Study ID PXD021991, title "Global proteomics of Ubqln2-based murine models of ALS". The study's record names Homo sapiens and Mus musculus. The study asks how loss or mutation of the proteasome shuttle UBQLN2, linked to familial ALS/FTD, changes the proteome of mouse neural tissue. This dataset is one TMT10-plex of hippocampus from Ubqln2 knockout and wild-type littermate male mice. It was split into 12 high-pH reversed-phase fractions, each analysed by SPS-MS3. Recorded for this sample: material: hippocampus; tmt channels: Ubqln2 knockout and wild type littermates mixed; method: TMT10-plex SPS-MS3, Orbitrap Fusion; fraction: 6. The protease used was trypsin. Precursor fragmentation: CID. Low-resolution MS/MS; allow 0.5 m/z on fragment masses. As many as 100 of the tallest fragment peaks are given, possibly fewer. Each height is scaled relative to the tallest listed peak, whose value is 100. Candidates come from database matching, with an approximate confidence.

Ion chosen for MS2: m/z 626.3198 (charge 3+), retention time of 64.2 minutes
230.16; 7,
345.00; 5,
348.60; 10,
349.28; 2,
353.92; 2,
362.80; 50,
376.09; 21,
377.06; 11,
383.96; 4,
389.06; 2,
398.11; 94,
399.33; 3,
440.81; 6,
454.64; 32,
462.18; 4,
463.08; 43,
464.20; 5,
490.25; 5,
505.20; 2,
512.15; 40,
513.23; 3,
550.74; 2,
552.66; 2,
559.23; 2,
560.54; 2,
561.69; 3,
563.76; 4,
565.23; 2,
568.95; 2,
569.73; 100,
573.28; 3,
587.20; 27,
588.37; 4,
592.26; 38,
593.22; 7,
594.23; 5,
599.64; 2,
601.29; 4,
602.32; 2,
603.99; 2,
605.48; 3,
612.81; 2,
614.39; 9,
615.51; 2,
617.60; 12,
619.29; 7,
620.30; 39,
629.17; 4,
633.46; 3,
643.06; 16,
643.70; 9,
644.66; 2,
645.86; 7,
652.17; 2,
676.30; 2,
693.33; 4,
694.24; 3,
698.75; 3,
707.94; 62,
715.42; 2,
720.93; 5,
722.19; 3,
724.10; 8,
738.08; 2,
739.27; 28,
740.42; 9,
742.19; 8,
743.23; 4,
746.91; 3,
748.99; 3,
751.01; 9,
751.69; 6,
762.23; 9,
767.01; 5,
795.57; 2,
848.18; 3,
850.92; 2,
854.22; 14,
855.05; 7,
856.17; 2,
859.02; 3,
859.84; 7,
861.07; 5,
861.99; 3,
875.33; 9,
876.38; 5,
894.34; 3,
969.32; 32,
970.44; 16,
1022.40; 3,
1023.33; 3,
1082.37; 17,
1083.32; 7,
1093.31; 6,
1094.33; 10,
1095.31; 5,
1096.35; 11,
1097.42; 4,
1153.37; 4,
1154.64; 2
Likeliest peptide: (tmt)-N(deam)GGQHAIDDFESK(tmt)
Est. probability: 98%
Elemental formula: C75[13C]8H127N19[15N]2O28 | Calculated mass: 1875.9369 Da | Intensity explained: 70% | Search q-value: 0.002 | Species: Mus musculus | Measured neutral mass: 1875.938 Da
Ions assigned: 345.00 [b1], 362.80 [b5(2+)], 376.09 [y1], 398.11 [b6(2+)], 454.64 [b7(2+)], 463.08 [y2], 464.20 [y2 M+1], 512.15 [b8(2+)], 569.73 [b9(2+)], 587.20 [b4], 588.37 [b4 M+1], 592.26 [y3], 593.22 [y3 M+1], 620.30 [p-H2O(3+)], 643.06 [b10(2+)], 707.94 [b11(2+)], 724.10 [b5], 739.27 [y4], 740.42 [y4 M+1], 751.01 [b12(2+)], 854.22 [y5], 855.05 [y5 M+1], 969.32 [y6], 970.44 [y6 M+1], 1082.37 [y7], 1083.32 [y7 M+1], 1153.37 [y8]